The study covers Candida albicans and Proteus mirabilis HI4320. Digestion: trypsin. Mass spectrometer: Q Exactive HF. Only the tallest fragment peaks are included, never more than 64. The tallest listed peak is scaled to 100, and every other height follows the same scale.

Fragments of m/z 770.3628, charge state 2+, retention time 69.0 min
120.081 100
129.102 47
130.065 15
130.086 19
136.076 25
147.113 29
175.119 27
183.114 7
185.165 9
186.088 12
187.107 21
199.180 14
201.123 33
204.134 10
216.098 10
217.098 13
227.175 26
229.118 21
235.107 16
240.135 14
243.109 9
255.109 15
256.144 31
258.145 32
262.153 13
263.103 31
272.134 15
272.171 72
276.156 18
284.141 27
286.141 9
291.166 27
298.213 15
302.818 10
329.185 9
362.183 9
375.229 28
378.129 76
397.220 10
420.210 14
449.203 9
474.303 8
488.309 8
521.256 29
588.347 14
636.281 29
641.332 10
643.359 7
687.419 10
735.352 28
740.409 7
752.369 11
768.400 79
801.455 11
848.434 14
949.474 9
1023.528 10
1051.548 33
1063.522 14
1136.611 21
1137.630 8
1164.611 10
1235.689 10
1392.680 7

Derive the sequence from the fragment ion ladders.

The precursor is at m/z 770.3628, its charge is 2+, and its neutral mass is 1538.711 Da.

Beginning at water plus a proton (19.018), read the y ions from the C-terminus:
y1 147.113: +128.095 = K
y2 204.134: +57.021 = G
y3 291.166: +87.032 = S
y4 420.210: +129.044 = E
y5 521.256: +101.046 = T
y6 636.281: +115.025 = D
y7 735.352: +99.071 = V
y8 848.434: +113.082 = L/I
y9 949.474: +101.040 = T
y10 1063.522: +114.048 = N
Step from the last y ion to MH+: 476.20 = a stretch that the mass alone does not identify

From a start of one proton (1.007), the b ions read from the N-terminal end:
b2 263.103: +262.096 = a gap that fits D + F, or M + M (order open)
b3 378.129: +115.026 = D

Given the precursor mass, the b ion at 378.129 and the y ion at 1063.522 break bonds that are 99.07 apart: V

The steps fix <gap 262.096>DVNTLVDTESGK, where a mass stands for residues that they leave open. Read L as L or I.

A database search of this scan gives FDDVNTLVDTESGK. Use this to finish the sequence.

Gap 262.096 -> FD (262.095)
The whole peptide comes to 1538.710 Da, against 1538.711 measured.

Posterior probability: 99%
Identified fragments: Imm-F (120.081) | y1-H2O+ (129.102) | y1-NH3+ (130.086) | y1+ (147.113) | y2-NH3+ (187.107) | y2+ (204.134) | a2+ (235.107) | b2+ (263.103) | y3+ (291.166) | b3+ (378.129) | y4+ (420.210) | y5+ (521.256) | y6+ (636.281) | y7+ (735.352) | y8+ (848.434) | y9+ (949.474) | y10+ (1063.522)